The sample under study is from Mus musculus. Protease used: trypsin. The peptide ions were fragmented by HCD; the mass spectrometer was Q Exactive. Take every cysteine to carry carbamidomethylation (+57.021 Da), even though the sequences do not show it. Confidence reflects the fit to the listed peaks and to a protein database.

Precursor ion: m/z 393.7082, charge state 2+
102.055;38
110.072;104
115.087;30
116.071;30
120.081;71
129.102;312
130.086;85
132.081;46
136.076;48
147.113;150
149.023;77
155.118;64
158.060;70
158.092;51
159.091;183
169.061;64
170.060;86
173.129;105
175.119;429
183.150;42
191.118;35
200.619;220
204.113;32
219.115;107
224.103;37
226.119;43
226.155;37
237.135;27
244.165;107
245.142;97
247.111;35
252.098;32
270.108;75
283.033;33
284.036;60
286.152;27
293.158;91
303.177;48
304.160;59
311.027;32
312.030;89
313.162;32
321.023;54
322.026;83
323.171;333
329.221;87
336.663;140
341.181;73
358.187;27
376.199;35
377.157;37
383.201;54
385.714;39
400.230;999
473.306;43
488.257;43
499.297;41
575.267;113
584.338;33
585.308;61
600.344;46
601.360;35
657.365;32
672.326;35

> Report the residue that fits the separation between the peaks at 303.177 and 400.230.
The interval measures 97.053 and matches proline (P), residue mass 97.053.

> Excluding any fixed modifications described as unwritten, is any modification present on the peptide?
No, none to report.

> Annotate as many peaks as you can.
175.119: y1 +R | 303.177: y2 +Q | 400.230: y3 +P | 499.297: y4 +V | 600.344: y5 +T | 657.365: y6 +G | 158.092: y1-NH3 | 286.152: y2-NH3 | 383.201: y3-NH3 | 169.061: b2-H2O | 270.108: b3-H2O | 102.055: a1

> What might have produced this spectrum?
EGTVPQR (99%)

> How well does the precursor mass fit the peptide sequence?
The m/z calculates to 393.7089, so the error is -1.7 ppm.

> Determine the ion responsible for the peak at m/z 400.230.
mz=400.230; ion=y3; description=the last 3 residues (PQR), charge 1+

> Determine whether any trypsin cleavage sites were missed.
There are none.

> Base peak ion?
The identity of the m/z 400.230 peak is y3: the last 3 residues (PQR), charge 1+.